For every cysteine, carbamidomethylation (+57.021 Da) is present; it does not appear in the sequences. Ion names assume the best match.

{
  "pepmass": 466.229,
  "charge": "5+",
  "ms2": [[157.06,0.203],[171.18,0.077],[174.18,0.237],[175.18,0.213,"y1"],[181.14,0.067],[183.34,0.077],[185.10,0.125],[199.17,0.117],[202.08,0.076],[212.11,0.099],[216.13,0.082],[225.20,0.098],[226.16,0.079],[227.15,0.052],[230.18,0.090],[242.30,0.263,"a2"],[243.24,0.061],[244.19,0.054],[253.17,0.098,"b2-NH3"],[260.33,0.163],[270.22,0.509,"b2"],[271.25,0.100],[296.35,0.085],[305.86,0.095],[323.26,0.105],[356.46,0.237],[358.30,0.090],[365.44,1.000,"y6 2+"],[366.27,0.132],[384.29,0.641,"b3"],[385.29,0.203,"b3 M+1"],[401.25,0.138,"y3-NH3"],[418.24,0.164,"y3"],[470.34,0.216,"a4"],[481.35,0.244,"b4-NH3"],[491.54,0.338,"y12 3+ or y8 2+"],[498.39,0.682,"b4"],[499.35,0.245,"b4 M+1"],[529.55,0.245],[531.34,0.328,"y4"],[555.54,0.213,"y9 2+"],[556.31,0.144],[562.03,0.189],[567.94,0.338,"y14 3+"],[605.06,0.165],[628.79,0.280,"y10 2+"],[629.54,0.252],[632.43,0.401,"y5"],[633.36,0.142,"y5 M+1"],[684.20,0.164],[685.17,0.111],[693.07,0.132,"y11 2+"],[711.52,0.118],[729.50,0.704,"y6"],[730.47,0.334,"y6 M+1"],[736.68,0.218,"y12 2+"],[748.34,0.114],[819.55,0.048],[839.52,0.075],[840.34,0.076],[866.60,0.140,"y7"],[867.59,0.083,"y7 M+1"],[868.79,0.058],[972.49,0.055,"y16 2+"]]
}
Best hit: RINNEDNSQFKDHPTLNER
Match confidence: 0.99
PTMs: none | Formula: C96H151N33O35 | Calculated monoisotopic mass: 2326.1050 Da | Share of listed intensity explained: 66% | Stretches of unproven order: R1-I2, D6-N7, K11-D12, N17-E18

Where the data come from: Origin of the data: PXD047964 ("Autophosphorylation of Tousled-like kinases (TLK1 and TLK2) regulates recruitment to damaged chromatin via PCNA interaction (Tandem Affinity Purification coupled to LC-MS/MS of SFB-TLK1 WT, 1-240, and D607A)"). This one is from Homo sapiens. Experimental condition: strain: HEK293T; material: cells; treatment: tandem affinity purification with SFB-TLK1 bait; extract: streptavidin and S-protein affinity purified complexes. The proteins had been digested by trypsin. Instrument: Orbitrap Fusion Lumos. Fragment m/z values are accurate only to about 0.5.